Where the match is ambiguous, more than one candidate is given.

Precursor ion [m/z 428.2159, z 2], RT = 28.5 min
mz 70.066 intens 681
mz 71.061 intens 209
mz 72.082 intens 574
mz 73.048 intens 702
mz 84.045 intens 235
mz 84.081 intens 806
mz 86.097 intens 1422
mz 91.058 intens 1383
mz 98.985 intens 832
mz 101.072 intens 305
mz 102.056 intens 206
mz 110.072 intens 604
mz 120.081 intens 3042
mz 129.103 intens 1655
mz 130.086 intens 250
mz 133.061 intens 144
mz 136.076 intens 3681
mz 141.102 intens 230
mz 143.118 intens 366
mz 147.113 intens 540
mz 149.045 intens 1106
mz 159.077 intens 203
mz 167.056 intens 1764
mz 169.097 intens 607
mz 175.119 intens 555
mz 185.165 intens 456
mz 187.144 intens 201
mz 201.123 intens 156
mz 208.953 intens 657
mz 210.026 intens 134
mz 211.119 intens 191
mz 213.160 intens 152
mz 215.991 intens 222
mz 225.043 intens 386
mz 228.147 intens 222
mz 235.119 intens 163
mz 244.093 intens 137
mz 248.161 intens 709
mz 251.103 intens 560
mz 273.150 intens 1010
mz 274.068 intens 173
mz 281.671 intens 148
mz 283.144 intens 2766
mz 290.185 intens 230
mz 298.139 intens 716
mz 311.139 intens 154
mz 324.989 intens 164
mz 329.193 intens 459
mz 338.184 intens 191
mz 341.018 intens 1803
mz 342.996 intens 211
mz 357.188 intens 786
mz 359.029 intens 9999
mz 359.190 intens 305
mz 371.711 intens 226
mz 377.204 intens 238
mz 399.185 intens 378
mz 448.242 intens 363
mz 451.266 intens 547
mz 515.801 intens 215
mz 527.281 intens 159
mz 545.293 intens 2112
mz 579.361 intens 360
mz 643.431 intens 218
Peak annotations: 147.113 -> y1, 248.161 -> y2, 377.204 -> y3, 448.242 -> y4, 545.293 -> y5, 273.150 -> y5++, 311.139 -> b2, 129.103 -> y1-H2O, 130.086 -> y1-NH3, 359.190 -> y3-H2O, 527.281 -> y5-H2O, 283.144 -> a2, 298.139 -> int. PAE, 399.185 -> int. PAET, 70.066 -> imm. P, 84.045 -> imm. E-H2O, 84.081 -> imm. K-NH3, 102.056 -> imm. E, 120.081 -> imm. F, 136.076 -> imm. Y
Candidate peptides:
#1 FYPAETK (98%)
PTMs: none
Formula: C41H58N8O12
Intensity explained: 40%
Bond coverage: 5 of 6
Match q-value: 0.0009
Protein: Phosphoglycerate kinase (Esi_0151_0005, D8LFP9)
Position in protein: 166-172
Observed mass: 854.417 Da
Order not fixed by the main ion series: F1-Y2

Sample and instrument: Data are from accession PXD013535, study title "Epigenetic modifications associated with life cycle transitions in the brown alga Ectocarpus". The biological material was derived from Ectocarpus siliculosus. Conditions of this sample: strain: Ec32; material: histones from isolated nuclei; extract: acid-extracted histones, SDS-PAGE gel band, protease digest. Proteolysis was carried out with trypsin. Which instrument and fragmentation? Q Exactive HF-X and HCD.